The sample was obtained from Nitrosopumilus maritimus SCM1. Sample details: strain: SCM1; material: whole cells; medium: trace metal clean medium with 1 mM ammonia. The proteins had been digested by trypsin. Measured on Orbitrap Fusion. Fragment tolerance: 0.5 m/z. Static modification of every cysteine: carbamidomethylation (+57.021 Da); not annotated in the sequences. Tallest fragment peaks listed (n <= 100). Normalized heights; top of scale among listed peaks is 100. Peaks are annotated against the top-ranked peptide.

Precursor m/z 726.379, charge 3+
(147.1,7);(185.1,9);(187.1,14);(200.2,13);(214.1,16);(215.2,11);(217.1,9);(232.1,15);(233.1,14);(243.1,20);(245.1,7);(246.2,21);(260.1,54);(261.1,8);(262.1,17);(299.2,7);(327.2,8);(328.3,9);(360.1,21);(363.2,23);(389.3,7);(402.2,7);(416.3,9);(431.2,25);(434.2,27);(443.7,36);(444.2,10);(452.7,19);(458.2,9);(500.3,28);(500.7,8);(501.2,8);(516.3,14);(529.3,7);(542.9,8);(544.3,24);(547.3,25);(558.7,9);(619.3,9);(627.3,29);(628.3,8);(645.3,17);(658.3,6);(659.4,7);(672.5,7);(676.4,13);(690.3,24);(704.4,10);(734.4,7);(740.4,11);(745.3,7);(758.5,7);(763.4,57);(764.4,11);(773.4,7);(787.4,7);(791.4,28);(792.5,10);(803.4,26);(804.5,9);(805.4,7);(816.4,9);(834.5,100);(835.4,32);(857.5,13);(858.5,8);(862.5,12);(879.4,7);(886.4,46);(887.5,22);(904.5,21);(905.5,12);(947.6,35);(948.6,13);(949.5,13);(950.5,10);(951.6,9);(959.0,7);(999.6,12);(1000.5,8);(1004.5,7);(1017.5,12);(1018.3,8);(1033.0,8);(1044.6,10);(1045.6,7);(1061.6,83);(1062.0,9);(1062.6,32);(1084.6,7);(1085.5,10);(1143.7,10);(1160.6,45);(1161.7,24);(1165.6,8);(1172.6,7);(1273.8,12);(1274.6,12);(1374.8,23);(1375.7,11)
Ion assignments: 147.1 = y1, 262.1 = y2, 363.2 = y3, 434.2 = y4, 547.3 = y5, 676.4 = y6, 763.4 = y7, 834.5 = y8, 947.6 = y9, 1061.6 = y10, 1160.6 = y11, 1273.8 = y12, 1374.8 = y13, 260.1 = b2, 619.3 = b5, 690.3 = b6, 803.4 = b7, 402.2 = b7++, 904.5 = b8, 1017.5 = b9, 558.7 = b10++, 672.5 = b12++, 245.1 = y2-NH3, 416.3 = y4-H2O, 529.3 = y5-H2O, 658.3 = y6-H2O, 659.4 = y6-NH3, 745.3 = y7-H2O, 1044.6 = y10-NH3, 1143.7 = y11-NH3, 886.4 = b8-H2O, 999.6 = b9-H2O, 949.5 = b18-H2O++, 232.1 = a2, 764.4 = y7 isotope, 804.5 = b7 isotope, 835.4 = y8 isotope, 887.5 = b8-H2O isotope, 905.5 = b8 isotope, 948.6 = y9 isotope, 1000.5 = b9-H2O isotope, 1018.3 = b9 isotope, 1045.6 = y10-NH3 isotope, 1161.7 = y11 isotope, 1375.7 = y13 isotope
Call: VCPFDAITIVNLASELATDK (99%)
Explained intensity: 57%; Bonds covered: 16 of 19; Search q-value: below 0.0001; Protein's organism: Nitrosopumilus maritimus